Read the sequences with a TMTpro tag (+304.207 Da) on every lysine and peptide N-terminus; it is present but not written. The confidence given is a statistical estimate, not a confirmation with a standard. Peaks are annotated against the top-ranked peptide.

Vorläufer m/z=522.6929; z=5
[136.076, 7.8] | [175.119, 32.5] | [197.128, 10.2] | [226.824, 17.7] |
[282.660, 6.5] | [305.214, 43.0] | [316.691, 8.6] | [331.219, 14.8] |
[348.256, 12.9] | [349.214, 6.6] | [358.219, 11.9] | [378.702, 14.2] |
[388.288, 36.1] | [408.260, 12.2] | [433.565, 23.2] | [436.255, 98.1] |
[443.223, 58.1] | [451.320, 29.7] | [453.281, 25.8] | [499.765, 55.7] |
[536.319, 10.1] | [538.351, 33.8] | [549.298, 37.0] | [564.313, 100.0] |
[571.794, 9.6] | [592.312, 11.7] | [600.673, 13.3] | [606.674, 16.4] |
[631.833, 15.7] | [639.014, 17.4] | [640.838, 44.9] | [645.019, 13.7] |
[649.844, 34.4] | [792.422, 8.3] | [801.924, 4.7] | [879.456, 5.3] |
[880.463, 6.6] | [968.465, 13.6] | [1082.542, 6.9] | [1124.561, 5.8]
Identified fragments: 175.12 = y(1) +R, 331.22 = y(2) +R, 358.22 = y(5) 2+ +RLD, 649.84 = y(10) 2+, 433.57 = y(10) 3+, 606.67 = y(12) 3+ +SK, 645.02 = y(13) 3+ +D, 436.26 = b(1) +M, 564.31 = b(2) +Q, 792.42 = b(4) +ID, 879.46 = b(5) +S, 349.21 = y(5)-H2O 2+, 592.31 = y(9)-H2O 2+, 640.84 = y(10)-H2O 2+, 408.26 = a(1), 536.32 = a(2), 305.21 = whole tag
Match: MQIDSKPEELDRLDRR, probability 99%
Modified residues: only the fixed ones | Precursor mass error: +1.1 ppm | Backbone bonds with an ion: 9 of 15 | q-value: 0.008 | Measured neutral mass: 2608.428 Da

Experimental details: Protease: trypsin. Spectrometer: Orbitrap Fusion Lumos.